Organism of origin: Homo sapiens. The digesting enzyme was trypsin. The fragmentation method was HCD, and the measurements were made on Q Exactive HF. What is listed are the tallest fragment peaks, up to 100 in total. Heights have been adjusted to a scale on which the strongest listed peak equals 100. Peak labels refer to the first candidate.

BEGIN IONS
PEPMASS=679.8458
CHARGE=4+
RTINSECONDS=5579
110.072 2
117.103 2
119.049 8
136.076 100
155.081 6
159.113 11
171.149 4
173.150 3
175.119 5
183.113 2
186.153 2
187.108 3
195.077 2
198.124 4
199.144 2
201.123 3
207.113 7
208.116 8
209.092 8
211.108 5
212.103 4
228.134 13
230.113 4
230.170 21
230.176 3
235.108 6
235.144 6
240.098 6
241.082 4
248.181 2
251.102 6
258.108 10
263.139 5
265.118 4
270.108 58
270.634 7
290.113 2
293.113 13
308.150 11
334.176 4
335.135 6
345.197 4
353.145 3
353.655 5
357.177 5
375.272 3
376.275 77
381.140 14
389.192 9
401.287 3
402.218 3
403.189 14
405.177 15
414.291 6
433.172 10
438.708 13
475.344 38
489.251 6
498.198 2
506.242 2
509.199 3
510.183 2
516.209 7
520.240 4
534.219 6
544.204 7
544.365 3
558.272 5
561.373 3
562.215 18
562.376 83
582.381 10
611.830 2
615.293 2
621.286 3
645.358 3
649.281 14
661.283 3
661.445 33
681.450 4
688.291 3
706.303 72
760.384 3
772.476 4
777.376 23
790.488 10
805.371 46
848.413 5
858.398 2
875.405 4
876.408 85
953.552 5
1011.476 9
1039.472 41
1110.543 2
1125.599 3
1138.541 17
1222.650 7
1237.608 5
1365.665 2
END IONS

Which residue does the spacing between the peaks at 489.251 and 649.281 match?
The spacing of 160.030 matches cysteine (C) with carbamidomethylation, whose residue mass is 160.031.

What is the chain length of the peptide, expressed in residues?
It has 21 residues.

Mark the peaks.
[(376.275, "y_1"), (475.344, "y_2"), (562.376, "y_3"), (661.445, "y_4"), (790.488, "y_5"), (953.552, "y_6"), (1125.599, "y_8"), (1222.650, "y_9"), (611.830, "y_9++"), (345.197, "b_1"), (402.218, "b_2"), (489.251, "b_3"), (649.281, "b_4"), (706.303, "b_5"), (805.371, "b_6"), (876.408, "b_7"), (1039.472, "b_8"), (1138.541, "b_9"), (1237.608, "b_10"), (1365.665, "b_11"), (544.365, "y_3-H2O"), (772.476, "y_5-H2O"), (688.291, "b_5-H2O"), (858.398, "b_7-H2O"), (621.286, "a_4"), (777.376, "a_6"), (848.413, "a_7"), (1011.476, "a_8"), (1110.543, "a_9"), (155.081, "PG internal"), (159.113, "VS-CO internal"), (171.149, "VV-CO internal"), (187.108, "VS internal"), (199.144, "VV internal"), (207.113, "AY-CO internal"), (228.134, "VQ internal"), (230.113, "QE-CO internal"), (235.108, "AY internal"), (235.144, "YV-CO internal"), (240.098, "QE-H2O internal"), (258.108, "QE internal"), (263.139, "YV internal"), (265.118, "YE-CO internal"), (270.108, "PGD internal"), (293.113, "YE internal"), (334.176, "VAY internal"), (357.177, "VQE internal"), (433.172, "PGDY internal"), (562.215, "PGDYE internal"), (661.283, "PGDYEV internal"), (136.076, "immonium Y"), (230.170, "tag ion")]

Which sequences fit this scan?
[TMT6plex]-DGSC[Carbamidomethyl]GVAYVVQEPGDYEVSVK[TMT6plex] (secure)

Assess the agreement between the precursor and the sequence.
Calc. m/z 679.8440, error +2.7 ppm.